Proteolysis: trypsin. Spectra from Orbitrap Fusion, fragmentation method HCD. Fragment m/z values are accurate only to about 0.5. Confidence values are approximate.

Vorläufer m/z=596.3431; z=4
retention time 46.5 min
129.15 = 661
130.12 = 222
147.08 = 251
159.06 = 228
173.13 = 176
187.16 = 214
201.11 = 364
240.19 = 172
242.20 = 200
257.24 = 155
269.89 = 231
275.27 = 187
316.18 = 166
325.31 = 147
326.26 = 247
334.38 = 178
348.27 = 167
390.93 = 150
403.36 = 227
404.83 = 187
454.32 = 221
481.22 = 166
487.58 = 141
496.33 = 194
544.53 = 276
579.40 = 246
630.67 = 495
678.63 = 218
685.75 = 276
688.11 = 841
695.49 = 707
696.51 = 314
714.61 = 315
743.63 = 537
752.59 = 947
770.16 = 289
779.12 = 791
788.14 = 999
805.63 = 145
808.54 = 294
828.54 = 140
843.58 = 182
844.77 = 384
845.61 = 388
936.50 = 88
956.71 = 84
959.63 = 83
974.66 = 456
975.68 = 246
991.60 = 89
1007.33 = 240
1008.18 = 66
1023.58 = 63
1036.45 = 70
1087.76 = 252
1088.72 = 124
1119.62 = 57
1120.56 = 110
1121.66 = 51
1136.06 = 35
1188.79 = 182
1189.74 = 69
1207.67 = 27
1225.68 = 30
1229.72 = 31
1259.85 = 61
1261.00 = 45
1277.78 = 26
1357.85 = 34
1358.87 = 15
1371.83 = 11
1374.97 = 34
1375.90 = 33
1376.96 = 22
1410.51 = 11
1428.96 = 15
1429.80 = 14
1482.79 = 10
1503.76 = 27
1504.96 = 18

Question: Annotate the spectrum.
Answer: 147.08 -> y1 | 275.27 -> y2 | 403.36 -> y3 | 845.61 -> y7 | 974.66 -> y8 | 1087.76 -> y9 | 544.53 -> y9^2+ | 1188.79 -> y10 | 1259.85 -> y11 | 630.67 -> y11^2+ | 1374.97 -> y12 | 688.11 -> y12^2+ | 1503.76 -> y13 | 752.59 -> y13^2+ | 788.14 -> y14^2+ | 844.77 -> y15^2+ | 1007.33 -> y18^2+ | 714.61 -> y19^3+ | 242.20 -> b2 | 695.49 -> b6 | 348.27 -> b6^2+ | 808.54 -> b7 | 404.83 -> b7^2+ | 129.15 -> y1-H2O | 257.24 -> y2-H2O | 828.54 -> y7-NH3 | 956.71 -> y8-H2O | 1357.85 -> y12-NH3 | 743.63 -> y13-H2O^2+ | 779.12 -> y14-H2O^2+ | 991.60 -> b9-NH3 | 1277.78 -> b12-H2O | 696.51 -> b6 isotope | 975.68 -> y8 isotope | 1088.72 -> y9 isotope | 1189.74 -> y10 isotope | 1261.00 -> y11 isotope | 1358.87 -> y12-NH3 isotope | 1375.90 -> y12 isotope | 1504.96 -> y13 isotope

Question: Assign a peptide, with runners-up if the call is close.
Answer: LQKPVEIAEDATLEETLVKKK
ID confidence: 0.99

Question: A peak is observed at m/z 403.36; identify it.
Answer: Identity of m/z 403.36: y3 - the last 3 residues (KKK), charge 1+.

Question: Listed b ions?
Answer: b2, b6 and b7.